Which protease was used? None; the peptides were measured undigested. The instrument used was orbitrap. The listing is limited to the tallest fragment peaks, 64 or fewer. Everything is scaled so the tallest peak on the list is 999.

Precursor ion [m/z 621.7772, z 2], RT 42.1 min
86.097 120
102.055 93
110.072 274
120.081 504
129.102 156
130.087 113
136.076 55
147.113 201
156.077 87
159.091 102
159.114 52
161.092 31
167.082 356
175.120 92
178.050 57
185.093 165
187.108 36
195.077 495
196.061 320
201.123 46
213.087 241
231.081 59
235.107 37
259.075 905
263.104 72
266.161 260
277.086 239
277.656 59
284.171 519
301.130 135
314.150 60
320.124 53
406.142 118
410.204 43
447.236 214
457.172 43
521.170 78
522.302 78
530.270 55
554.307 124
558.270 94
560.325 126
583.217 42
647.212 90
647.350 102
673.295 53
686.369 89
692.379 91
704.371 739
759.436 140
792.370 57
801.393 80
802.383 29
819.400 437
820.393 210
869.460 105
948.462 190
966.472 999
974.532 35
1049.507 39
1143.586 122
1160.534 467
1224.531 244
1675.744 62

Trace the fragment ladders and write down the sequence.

From precursor m/z 621.7772 and charge 2+, the neutral mass comes to 1241.540 Da.

y series from the C-terminal end, starting value H2O + H+ (19.018):
y1 147.113: +128.095 = K
y2 284.171: +137.058 = H
y3 447.236: +163.065 = Y
y4 560.325: +113.089 = L/I
y5 647.350: +87.025 = S
y6 704.371: +57.021 = G
y7 819.400: +115.029 = D
y8 966.472: +147.072 = F
MH+ exceeds the last y ion by 276.08, corresponding to possibly E + M(+15.99)

These singly charged ions give only part of the sequence: {276.08}FDGSLYHK. L = Leu or Ile.

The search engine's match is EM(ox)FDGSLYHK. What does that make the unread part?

- EM(ox): calculated 276.078, observed 276.08
The whole peptide comes to 1241.539 Da, against 1241.540 measured.

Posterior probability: 0.99
Marked peaks: imm. L/I = 86.097, a1 = 102.055, imm. H = 110.072, imm. F = 120.081, y1-H2O = 129.102, y1-NH3 = 130.087, imm. Y = 136.076, y1 = 147.113, int. SL = 201.123, b2-CH4SO = 213.087, int. FD-CO = 235.107, b2-H2O = 259.075, int. FD = 263.104, y2-H2O = 266.161, b2 = 277.086, y2 = 284.171, int. YH = 301.130, int. FDG = 320.124, b3-H2O = 406.142, y7²⁺ = 410.204, y3 = 447.236, b4-H2O = 521.170, y4 = 560.325, y5 = 647.350, y6-H2O = 686.369, y6 = 704.371, y7-H2O = 801.393, y7-NH3 = 802.383, y7 = 819.400, y8-H2O = 948.462, y8 = 966.472, y9-CH4SO = 1049.507